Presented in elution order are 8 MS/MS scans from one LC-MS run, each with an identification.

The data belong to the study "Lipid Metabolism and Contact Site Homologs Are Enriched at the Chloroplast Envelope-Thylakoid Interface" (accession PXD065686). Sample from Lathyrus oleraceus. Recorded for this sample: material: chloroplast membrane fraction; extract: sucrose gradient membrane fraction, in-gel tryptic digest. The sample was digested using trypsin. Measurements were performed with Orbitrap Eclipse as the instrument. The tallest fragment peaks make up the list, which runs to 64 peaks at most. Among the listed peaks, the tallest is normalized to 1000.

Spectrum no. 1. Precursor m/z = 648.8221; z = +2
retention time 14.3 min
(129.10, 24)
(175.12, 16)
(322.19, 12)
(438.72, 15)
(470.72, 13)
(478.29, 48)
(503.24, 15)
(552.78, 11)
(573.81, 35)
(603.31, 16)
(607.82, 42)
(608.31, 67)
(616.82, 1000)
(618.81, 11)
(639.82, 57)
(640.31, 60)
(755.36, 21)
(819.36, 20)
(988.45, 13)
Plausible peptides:
  KVEM[Oxidation]EADRFR | 0.90
Matched intensity: 84% | Backbone bonds with an ion: 4 of 9
Peak labels: 175.12 (y1), 322.19 (y2), 438.72 (y7-64^2+), 470.72 (y7^2+), 478.29 (y3), 616.82 (parent-64^2+), 639.82 (parent-18^2+), 640.31 (parent-17^2+), 755.36 (b7-64), 819.36 (b7)

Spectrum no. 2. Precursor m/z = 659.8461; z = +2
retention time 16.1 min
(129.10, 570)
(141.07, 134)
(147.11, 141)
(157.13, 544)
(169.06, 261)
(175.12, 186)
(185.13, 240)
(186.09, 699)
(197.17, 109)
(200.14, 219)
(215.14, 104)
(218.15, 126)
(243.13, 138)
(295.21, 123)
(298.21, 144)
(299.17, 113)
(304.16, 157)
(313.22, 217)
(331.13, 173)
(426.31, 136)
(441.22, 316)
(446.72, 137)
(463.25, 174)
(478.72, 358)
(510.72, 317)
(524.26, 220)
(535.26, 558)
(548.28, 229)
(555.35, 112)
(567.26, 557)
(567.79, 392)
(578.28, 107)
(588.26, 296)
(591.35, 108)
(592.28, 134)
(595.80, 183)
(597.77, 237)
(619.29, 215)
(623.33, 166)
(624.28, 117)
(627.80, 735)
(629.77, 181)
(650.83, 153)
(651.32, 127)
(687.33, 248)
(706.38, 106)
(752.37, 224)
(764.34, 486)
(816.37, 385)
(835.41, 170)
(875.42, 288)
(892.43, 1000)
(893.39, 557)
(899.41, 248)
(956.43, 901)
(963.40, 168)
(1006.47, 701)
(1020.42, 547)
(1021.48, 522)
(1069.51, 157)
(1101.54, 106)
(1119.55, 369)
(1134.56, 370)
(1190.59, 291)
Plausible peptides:
  KAILEGEDSSAAK | 0.99
Matched intensity: 26% | Backbone bonds with an ion: 9 of 12
Peak labels: 129.10 (y1-18), 147.11 (y1), 200.14 (b2), 218.15 (y2), 295.21 (b3-18), 298.21 (internal AIL), 313.22 (b3), 426.31 (b4), 463.25 (y5), 555.35 (b5), 578.28 (y6), 595.80 (y12^2+), 764.34 (y8), 893.39 (y9), 1006.47 (y10), 1101.54 (b11), 1119.55 (y11), 1190.59 (y12)

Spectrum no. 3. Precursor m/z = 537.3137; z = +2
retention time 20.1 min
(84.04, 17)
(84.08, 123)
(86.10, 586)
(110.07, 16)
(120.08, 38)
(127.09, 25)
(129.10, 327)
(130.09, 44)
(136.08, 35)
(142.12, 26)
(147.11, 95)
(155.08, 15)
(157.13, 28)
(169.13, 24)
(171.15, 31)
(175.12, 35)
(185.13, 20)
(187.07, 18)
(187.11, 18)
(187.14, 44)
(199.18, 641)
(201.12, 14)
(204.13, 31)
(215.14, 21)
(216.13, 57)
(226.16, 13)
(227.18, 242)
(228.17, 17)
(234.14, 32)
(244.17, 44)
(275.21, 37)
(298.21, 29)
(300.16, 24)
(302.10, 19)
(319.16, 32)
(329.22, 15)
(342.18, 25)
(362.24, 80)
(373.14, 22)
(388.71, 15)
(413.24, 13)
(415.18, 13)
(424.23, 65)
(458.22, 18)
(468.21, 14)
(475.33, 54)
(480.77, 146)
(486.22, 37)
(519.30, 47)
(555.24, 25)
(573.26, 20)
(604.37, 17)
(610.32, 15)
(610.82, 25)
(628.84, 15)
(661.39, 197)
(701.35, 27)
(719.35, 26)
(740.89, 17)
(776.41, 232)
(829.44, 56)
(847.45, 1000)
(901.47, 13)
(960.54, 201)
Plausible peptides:
  ILADGELSKK | 0.99
Matched intensity: 84% | Backbone bonds with an ion: 9 of 9
Peak labels: 84.04 (immonium E-18), 84.08 (immonium K-17), 86.10 (immonium L/I), 129.10 (y1-18), 130.09 (y1-17), 147.11 (y1), 157.13 (internal LA-28), 185.13 (internal LA), 187.07 (internal AD), 199.18 (a2), 201.12 (internal LS), 216.13 (internal SK), 227.18 (b2), 275.21 (y2), 298.21 (b3), 300.16 (internal LAD), 302.10 (internal DGE), 329.22 (internal LSK), 362.24 (y3), 373.14 (internal ADGE), 388.71 (y7^2+), 413.24 (b4), 415.18 (internal DGEL), 424.23 (y8^2+), 475.33 (y4), 480.77 (y9^2+), 604.37 (y5), 661.39 (y6), 776.41 (y7), 829.44 (y8-18), 847.45 (y8), 960.54 (y9)

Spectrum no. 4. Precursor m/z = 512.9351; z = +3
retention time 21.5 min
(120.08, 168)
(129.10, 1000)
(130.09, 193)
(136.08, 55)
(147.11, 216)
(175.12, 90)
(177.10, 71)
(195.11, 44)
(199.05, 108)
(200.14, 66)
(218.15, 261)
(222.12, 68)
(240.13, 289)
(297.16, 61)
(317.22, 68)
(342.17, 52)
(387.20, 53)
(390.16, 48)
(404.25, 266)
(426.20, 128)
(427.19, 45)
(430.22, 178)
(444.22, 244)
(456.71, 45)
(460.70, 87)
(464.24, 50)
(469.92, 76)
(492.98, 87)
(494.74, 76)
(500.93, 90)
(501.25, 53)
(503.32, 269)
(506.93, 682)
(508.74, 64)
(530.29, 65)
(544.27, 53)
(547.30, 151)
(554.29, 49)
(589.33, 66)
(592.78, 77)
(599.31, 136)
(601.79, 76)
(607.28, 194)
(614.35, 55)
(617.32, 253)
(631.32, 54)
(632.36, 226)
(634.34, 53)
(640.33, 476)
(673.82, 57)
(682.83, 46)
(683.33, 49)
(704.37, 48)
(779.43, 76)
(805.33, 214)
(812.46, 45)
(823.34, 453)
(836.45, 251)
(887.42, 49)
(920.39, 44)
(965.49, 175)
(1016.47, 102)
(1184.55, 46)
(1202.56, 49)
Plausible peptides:
  EKGEKEGFEVSVAK | 0.99
Matched intensity: 64% | Backbone bonds with an ion: 12 of 13
Peak labels: 120.08 (immonium F), 129.10 (y1-18), 130.09 (y1-17), 147.11 (y1), 200.14 (y2-18), 218.15 (y2), 240.13 (b2-18), 297.16 (b3-18), 317.22 (y3), 342.17 (b6-18^2+), 404.25 (y4), 426.20 (b4-18), 469.92 (y13^3+), 503.32 (y5), 506.93 (parent-18^3+), 508.74 (b9-18^2+), 547.30 (y10^2+), 554.29 (b5-18), 601.79 (b11-18^2+), 614.35 (y6-18), 631.32 (y12-18^2+), 632.36 (y6), 640.33 (y12^2+), 683.33 (b6-18), 704.37 (y13^2+), 779.43 (y7), 836.45 (y8), 887.42 (b8-18), 965.49 (y9), 1016.47 (b9-18), 1202.56 (b11-18)

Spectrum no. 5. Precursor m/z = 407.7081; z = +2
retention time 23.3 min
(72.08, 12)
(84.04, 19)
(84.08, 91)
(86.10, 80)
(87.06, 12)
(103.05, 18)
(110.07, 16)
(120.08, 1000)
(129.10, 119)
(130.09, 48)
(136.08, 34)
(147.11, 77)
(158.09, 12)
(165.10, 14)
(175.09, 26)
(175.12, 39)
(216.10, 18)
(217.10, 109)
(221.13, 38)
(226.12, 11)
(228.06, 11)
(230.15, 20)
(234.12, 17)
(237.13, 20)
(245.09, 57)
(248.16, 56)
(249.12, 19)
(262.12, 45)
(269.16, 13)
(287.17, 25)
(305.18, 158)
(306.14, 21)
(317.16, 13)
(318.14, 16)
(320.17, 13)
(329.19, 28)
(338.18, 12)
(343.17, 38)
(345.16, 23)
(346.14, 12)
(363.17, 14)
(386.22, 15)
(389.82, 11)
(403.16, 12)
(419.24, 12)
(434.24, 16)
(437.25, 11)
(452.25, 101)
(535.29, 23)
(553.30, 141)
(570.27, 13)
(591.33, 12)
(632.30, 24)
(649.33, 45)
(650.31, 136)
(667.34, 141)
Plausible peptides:
  FNTFGTK | 0.99
Matched intensity: 79% | Backbone bonds with an ion: 6 of 6
Peak labels: 84.08 (immonium K-17), 87.06 (immonium N), 120.08 (immonium F), 129.10 (y1-18), 130.09 (y1-17), 147.11 (y1), 216.10 (internal NT), 221.13 (internal TF-28), 230.15 (y2-18), 234.12 (a2), 245.09 (b2-17), 248.16 (y2), 249.12 (internal TF), 262.12 (b2), 287.17 (y3-18), 305.18 (y3), 306.14 (internal TFG), 345.16 (b3-18), 346.14 (b3-17), 363.17 (b3), 434.24 (y4-18), 452.25 (y4), 535.29 (y5-18), 553.30 (y5), 649.33 (y6-18), 650.31 (y6-17), 667.34 (y6)

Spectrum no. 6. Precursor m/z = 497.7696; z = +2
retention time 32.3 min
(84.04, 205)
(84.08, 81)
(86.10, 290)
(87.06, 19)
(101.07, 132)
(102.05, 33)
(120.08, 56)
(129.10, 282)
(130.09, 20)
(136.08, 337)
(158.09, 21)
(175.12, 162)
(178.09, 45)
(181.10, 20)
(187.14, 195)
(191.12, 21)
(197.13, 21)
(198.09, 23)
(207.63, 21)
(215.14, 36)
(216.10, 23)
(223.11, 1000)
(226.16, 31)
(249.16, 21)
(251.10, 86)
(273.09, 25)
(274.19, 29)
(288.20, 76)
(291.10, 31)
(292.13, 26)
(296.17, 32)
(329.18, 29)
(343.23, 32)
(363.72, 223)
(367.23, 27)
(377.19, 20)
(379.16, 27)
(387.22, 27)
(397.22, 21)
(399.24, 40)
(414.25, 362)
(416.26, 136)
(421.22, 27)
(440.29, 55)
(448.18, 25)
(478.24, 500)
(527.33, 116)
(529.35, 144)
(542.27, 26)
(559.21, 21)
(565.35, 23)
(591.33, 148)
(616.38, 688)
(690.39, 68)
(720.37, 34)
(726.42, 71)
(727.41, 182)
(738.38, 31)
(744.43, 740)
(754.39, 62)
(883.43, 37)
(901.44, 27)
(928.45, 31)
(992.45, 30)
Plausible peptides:
  SYQSIQIR | 0.99
Matched intensity: 63% | Backbone bonds with an ion: 6 of 7
Peak labels: 84.04 (immonium Q-17), 86.10 (immonium L/I), 101.07 (immonium Q), 136.08 (immonium Y), 158.09 (y1-17), 175.12 (y1), 198.09 (internal QS-18), 216.10 (internal QS), 223.11 (a2), 251.10 (b2), 288.20 (y2), 292.13 (internal YQ), 329.18 (internal QSI), 363.72 (y6-18^2+), 379.16 (b3), 399.24 (y3-17), 416.26 (y3), 448.18 (b4-18), 529.35 (y4), 616.38 (y5), 726.42 (y6-18), 727.41 (y6-17), 744.43 (y6)

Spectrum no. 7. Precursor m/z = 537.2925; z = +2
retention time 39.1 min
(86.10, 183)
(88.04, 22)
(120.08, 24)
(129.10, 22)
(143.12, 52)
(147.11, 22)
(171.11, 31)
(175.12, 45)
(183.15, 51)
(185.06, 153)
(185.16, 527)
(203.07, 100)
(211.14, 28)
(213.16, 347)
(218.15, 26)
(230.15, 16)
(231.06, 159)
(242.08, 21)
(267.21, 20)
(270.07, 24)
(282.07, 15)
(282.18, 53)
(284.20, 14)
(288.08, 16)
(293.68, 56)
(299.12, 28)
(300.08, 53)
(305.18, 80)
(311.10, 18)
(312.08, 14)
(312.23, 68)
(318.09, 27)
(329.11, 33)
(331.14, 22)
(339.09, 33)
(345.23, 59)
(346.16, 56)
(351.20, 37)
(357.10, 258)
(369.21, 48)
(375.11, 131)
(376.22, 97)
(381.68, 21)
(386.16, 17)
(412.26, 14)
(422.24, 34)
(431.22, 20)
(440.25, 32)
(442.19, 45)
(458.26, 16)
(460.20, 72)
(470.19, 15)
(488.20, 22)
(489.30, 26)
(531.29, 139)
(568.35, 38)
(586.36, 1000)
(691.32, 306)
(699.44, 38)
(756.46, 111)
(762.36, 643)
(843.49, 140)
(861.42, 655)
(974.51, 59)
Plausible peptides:
  VLVAC[Carbamidomethyl]GEGLR | 0.99
Matched intensity: 50% | Backbone bonds with an ion: 7 of 9
Peak labels: 86.10 (immonium L/I), 143.12 (internal VA-28), 171.11 (internal VA), 175.12 (y1), 185.16 (a2), 213.16 (b2), 284.20 (internal LVA), 312.23 (b3), 331.14 (internal VAC[Carbamidomethyl]), 345.23 (y3), 346.16 (y6^2+), 381.68 (y7^2+), 431.22 (y8^2+), 531.29 (y5), 691.32 (y6), 762.36 (y7), 861.42 (y8), 974.51 (y9)

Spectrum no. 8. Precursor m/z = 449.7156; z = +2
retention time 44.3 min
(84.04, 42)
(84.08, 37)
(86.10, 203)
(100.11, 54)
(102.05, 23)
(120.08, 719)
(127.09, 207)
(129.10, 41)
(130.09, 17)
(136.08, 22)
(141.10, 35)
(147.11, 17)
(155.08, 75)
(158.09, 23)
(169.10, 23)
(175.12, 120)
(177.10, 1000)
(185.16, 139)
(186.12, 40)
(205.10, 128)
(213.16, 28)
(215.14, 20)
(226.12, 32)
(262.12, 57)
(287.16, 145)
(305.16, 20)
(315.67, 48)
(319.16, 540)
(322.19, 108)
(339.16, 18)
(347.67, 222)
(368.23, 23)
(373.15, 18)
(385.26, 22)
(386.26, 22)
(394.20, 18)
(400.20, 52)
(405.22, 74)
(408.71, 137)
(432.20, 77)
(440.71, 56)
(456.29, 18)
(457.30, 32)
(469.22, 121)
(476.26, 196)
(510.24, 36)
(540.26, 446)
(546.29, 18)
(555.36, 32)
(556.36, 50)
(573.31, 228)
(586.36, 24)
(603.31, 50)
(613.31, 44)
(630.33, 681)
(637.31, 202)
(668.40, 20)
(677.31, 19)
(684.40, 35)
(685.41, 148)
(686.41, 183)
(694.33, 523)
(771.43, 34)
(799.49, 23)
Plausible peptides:
  GFGPAM[Oxidation]FR | 0.99
Matched intensity: 77% | Backbone bonds with an ion: 6 of 7
Peak labels: 120.08 (immonium F), 127.09 (internal GP-28), 141.10 (internal PA-28), 155.08 (internal GP), 158.09 (y1-17), 169.10 (internal PA), 175.12 (y1), 177.10 (a2), 205.10 (b2), 226.12 (internal GPA), 262.12 (b3), 287.16 (y5-64^2+), 305.16 (y2-17), 315.67 (y6-64^2+), 319.16 (y5^2+), 322.19 (y2), 339.16 (y6-17^2+), 347.67 (y6^2+), 373.15 (internal GPAM[Oxidation]), 405.22 (y3-64), 440.71 (parent-18^2+), 469.22 (y3), 476.26 (y4-64), 540.26 (y4), 573.31 (y5-64), 630.33 (y6-64), 637.31 (y5), 677.31 (y6-17), 694.33 (y6)
Apparently also in the isolation window: VIEVAPIR, charge 2, m/z 448.78; its peaks: 213.16 (b2), 385.26 (y3), 456.29 (y4), 555.36 (y5), 684.40 (y6)